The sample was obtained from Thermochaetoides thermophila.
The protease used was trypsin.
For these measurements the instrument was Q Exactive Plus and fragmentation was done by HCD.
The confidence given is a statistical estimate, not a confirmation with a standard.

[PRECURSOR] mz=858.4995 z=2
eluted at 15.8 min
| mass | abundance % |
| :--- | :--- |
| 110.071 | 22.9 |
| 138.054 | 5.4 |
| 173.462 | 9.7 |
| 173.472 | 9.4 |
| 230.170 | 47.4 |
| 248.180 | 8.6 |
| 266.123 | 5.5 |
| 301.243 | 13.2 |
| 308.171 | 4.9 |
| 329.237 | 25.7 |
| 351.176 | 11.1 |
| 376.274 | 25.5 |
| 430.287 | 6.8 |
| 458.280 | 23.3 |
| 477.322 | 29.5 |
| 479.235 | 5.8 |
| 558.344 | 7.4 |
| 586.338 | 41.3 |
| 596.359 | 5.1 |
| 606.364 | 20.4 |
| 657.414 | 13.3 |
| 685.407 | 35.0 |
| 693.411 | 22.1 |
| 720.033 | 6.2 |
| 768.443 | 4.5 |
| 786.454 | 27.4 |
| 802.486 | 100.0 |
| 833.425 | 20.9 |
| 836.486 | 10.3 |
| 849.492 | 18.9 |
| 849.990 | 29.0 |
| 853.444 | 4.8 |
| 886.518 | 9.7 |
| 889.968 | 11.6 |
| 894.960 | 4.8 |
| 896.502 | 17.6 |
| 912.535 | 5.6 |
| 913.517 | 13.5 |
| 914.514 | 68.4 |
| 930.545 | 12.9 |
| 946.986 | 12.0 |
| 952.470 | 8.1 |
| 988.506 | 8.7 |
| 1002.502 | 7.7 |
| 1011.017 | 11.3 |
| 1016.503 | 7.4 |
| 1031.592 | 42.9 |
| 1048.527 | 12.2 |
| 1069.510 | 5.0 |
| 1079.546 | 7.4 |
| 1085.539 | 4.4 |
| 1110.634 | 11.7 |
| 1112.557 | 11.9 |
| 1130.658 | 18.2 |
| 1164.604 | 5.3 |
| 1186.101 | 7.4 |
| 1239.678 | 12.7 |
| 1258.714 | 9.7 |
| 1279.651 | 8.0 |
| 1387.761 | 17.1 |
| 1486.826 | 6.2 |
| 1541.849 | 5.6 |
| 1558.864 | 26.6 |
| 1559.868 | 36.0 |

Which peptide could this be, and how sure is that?
  [TMT6plex]-VEQVTQPVETK[TMT6plex] - 99%

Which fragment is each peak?
376.27 (y1); 477.32 (y2); 606.36 (y3); 802.49 (y5); 930.55 (y6); 1031.59 (y7); 1130.66 (y8); 1258.71 (y9); 1387.76 (y10); 329.24 (b1); 458.28 (b2); 586.34 (b3); 685.41 (b4); 786.45 (b5); 914.51 (b6); 1110.63 (b8); 1239.68 (b9); 912.54 (y6-H2O); 913.52 (y6-NH3); 768.44 (b5-H2O); 896.50 (b6-H2O); 301.24 (a1); 430.29 (a2); 558.34 (a3); 657.41 (a4); 886.52 (a6); 849.49 (parent-H2O^2); 849.99 (parent-NH3^2); 230.17 (intact tag)

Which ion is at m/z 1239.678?
m/z 1239.678 represents b9, namely the first 9 residues (VEQVTQPVE), charge 1+.

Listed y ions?
y1, y2, y3, y5, y6, y7, y8, y9 and y10.

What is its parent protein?
Uncharacterized protein (CTHT_0052820, G0SDS5, Chaetomium thermophilum), residues 4057 to 4067.